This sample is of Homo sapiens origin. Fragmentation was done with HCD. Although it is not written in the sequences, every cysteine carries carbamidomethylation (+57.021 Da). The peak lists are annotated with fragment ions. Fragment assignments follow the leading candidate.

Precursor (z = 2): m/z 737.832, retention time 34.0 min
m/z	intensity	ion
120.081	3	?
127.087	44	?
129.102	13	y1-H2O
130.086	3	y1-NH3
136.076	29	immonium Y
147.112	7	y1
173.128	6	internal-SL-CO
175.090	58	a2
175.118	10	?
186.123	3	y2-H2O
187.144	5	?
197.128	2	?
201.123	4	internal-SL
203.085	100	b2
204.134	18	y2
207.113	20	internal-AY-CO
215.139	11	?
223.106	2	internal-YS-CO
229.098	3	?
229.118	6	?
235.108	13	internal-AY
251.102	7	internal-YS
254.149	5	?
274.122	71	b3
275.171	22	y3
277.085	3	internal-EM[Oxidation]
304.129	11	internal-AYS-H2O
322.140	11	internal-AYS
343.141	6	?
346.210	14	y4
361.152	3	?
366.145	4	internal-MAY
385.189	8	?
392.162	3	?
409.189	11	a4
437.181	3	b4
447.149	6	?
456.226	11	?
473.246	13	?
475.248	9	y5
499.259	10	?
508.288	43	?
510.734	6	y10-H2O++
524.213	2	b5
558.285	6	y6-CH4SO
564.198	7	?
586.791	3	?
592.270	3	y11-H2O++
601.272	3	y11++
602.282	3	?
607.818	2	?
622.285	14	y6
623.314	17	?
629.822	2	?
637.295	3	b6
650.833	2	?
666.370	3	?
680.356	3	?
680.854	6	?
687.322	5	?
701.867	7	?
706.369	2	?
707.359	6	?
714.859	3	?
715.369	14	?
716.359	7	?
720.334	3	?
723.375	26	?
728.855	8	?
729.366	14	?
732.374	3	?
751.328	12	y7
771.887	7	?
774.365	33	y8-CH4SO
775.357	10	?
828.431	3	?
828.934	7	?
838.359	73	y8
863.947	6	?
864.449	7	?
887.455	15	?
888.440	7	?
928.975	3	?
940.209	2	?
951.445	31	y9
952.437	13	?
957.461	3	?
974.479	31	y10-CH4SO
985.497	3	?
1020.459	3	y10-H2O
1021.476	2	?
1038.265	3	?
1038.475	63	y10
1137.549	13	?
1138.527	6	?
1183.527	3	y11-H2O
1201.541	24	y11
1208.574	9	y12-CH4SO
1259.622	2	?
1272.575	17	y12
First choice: AMAYSLSEM[Oxidation]EAAGK (very strong)
PTMs: oxidation on M9; Formula: C61H99N15O23S2; Cleavages seen: 12 of 13; Observed mass: 1473.649 Da; Residues whose order the peaks leave open: A1-M2